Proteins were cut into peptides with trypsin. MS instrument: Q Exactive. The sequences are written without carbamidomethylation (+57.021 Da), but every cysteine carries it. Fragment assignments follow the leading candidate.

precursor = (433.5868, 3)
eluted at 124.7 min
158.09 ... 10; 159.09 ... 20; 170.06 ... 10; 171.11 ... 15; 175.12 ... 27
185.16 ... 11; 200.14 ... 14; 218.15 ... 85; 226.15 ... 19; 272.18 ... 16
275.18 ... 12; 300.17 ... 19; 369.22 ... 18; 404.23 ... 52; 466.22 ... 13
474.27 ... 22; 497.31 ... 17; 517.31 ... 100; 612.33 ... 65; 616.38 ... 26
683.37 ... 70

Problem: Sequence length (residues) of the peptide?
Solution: The peptide is 12 residues long.

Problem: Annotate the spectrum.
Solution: immonium W = 159.09 | internal GL = 171.11 | y2-H2O = 200.14 | y2 = 218.15 | b2 = 226.15 | internal LW-CO = 272.18 | internal LW = 300.17 | internal PTGL = 369.22 | y3 = 404.23 | b5 = 497.31 | y4 = 517.31 | b6 = 612.33 | y5 = 616.38 | b7 = 683.37

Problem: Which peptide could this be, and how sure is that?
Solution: KPTGLDAVLWAK 99%